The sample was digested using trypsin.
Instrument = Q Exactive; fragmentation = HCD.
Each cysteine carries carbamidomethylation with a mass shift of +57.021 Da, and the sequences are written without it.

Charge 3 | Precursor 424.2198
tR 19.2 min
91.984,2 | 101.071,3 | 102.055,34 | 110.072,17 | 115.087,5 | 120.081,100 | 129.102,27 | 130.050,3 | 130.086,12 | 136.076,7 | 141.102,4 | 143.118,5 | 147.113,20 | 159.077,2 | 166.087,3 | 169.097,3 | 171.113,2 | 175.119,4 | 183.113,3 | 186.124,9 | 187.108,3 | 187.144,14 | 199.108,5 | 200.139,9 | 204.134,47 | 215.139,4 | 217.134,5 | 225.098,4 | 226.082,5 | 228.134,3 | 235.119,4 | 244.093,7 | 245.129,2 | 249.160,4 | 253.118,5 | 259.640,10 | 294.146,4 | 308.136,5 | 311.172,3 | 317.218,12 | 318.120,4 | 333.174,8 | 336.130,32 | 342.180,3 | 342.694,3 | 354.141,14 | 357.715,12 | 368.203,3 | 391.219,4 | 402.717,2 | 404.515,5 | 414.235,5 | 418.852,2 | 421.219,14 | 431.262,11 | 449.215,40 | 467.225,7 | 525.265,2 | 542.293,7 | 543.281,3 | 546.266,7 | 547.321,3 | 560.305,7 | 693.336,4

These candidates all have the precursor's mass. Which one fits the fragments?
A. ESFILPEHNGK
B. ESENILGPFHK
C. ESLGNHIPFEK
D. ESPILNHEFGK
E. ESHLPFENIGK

E (ESHLPFENIGK). b and y ions that find a matching peak: 2 for A, 1 for B, 1 for C, 2 for D and 8 for E.

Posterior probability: 99%
Peak annotations: 147.11 y1 +K, 204.13 y2 +G, 317.22 y3 +I, 431.26 y4 +N, 560.31 y5 +E, 402.72 y7^2 +PF, 354.14 b3 +ESH, 467.23 b4 +L, 129.10 y1-H2O, 130.09 y1-NH3, 186.12 y2-H2O, 187.11 y2-NH3, 414.24 y4-NH3, 542.29 y5-H2O, 543.28 y5-NH3, 336.13 b3-H2O, 449.22 b4-H2O, 546.27 b5-H2O, 693.34 b6-H2O, 102.06 a1, 143.12 int IG-CO, 171.11 int IG, 200.14 int NI-CO, 217.13 int PF-CO, 225.10 int SH, 226.08 int EN-H2O, 228.13 int NI, 244.09 int EN, 245.13 int PF, 110.07 imm H, 120.08 imm F